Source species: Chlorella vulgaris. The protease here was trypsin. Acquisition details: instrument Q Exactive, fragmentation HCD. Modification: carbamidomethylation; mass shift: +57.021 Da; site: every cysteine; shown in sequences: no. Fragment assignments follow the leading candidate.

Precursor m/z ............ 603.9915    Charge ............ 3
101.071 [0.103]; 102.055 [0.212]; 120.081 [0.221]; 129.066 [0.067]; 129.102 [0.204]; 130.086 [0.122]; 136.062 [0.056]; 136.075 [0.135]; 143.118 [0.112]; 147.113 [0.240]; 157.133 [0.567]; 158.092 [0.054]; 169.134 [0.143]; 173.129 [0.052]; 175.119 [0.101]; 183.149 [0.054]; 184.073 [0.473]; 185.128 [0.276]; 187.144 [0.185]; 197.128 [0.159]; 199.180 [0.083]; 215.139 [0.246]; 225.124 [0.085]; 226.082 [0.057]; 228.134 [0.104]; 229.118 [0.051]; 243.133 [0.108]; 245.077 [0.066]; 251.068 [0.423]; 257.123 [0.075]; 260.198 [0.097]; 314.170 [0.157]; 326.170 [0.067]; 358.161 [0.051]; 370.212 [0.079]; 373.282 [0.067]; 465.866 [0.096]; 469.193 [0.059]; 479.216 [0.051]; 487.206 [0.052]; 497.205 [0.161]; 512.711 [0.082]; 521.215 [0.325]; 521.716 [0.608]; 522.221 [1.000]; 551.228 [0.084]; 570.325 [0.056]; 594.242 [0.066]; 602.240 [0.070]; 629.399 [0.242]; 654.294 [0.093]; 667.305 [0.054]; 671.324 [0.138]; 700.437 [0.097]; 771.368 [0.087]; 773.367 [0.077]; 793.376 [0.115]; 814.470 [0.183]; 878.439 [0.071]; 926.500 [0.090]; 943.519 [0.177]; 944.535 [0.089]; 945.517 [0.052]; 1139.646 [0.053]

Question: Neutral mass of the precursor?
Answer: It comes to 1808.953 Da, via (m/z − 1.00728) × 3.

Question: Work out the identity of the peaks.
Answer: 101.071 (Q immonium) | 102.055 (E immonium) | 129.102 (y1-H2O) | 130.086 (y1-NH3) | 147.113 (y1) | 157.133 (a2) | 185.128 (b2) | 187.144 (y3²⁺) | 257.123 (internal GAQ) | 260.198 (y2) | 314.170 (b3) | 326.170 (internal PVE) | 358.161 (internal LED) | 370.212 (internal GAQL) | 373.282 (y3) | 487.206 (internal ELED) | 570.325 (y11²⁺) | 629.399 (y6) | 671.324 (b6) | 700.437 (y7) | 814.470 (y8) | 926.500 (y9-NH3) | 943.519 (y9) | 1139.646 (y11)

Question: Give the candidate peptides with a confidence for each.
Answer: AIELEDPVENAGAQLIK
Conf.: confident